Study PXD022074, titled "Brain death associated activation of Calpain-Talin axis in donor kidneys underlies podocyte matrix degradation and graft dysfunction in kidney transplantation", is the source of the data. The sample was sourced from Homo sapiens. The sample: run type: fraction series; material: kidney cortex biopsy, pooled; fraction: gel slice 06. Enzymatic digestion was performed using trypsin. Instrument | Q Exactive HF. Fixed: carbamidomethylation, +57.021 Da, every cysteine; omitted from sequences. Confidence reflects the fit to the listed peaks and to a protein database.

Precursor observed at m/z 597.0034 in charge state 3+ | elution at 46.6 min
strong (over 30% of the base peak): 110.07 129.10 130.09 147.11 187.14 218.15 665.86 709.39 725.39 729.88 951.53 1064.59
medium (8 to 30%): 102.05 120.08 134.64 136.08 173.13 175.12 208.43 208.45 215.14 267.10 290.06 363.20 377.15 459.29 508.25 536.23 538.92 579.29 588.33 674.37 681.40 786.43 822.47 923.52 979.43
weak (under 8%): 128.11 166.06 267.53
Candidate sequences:
1) (+42.01)-VNRPSLLEIHEQLAK (likely, 65%)
Assignments: 102.05 immonium E | 110.07 immonium H | 129.10 y(1)-H2O | 130.09 y(1)-NH3 | 147.11 y(1) | 218.15 y(2) | 363.20 y(6)^2 | 459.29 y(4) | 508.25 int. IHEQ | 579.29 b(5)-NH3 | 588.33 y(5) | 665.86 b(11)^2 | 681.40 a(6) | 709.39 b(6) | 725.39 y(6) | 729.88 b(12)^2 | 786.43 b(13)^2 | 822.47 b(7) | 951.53 b(8) | 1064.59 b(9)